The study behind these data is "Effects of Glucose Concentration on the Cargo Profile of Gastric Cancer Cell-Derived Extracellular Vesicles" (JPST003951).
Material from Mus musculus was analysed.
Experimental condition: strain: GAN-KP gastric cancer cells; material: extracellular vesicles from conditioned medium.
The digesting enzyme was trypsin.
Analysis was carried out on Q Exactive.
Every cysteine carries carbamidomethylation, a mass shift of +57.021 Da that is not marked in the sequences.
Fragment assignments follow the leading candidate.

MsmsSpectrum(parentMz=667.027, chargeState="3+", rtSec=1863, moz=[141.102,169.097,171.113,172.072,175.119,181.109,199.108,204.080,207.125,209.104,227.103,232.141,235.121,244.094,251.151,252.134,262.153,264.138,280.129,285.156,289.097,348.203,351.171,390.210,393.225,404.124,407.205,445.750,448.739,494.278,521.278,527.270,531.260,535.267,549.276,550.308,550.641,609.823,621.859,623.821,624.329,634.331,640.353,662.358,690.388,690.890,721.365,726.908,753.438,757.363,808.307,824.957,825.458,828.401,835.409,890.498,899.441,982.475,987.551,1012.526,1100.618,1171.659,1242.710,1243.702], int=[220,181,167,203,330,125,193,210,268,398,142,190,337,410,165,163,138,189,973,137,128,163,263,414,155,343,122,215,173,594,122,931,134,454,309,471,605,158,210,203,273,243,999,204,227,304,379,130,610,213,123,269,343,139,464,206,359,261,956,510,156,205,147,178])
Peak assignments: AP-CO internal (141.102) | AP internal (169.097) | PT-CO internal (171.113) | y1 (175.119) | AH-CO internal (181.109) | PT internal (199.108) | PH-CO internal (207.125) | AH internal (209.104) | y2 (232.141) | PH internal (235.121) | HL internal (251.151) | a3 (252.134) | y5²⁺ (264.138) | b3 (280.129) | LPH internal (348.203) | b4 (351.171) | y4 (390.210) | HAAL internal (393.225) | PTAH internal (407.205) | y8²⁺ (445.750) | y9²⁺ (494.278) | y5 (527.270) | b6-H2O (531.260) | PTAHAA internal (549.276) | y12²⁺ (621.859) | b13²⁺ (623.821) | b13²⁺ isotope (624.329) | y6 (640.353) | y13²⁺ (690.388) | y13²⁺ isotope (690.890) | y7 (753.438) | b8 (757.363) | y16²⁺ (824.957) | y16²⁺ isotope (825.458) | b9 (828.401) | y8 (890.498) | b10 (899.441) | y9 (987.551) | b11 (1012.526) | y12 (1242.710) | y12 isotope (1243.702)
Possible sequences:
1. (pyro)-QAPAPTAHAALPHLLHASGR (0.99)
Formula: C89H139N29O24
Calculated monoisotopic mass: 1998.0548 Da
Bond coverage: 14 of 19
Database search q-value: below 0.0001
Protein match: Fatty acid synthase (Fasn, P19096)
Location: 410-429
Species: Mus musculus
Measured neutral mass: 1998.059 Da
Order taken from the database: Q1-P3, P5-A7, A17-S18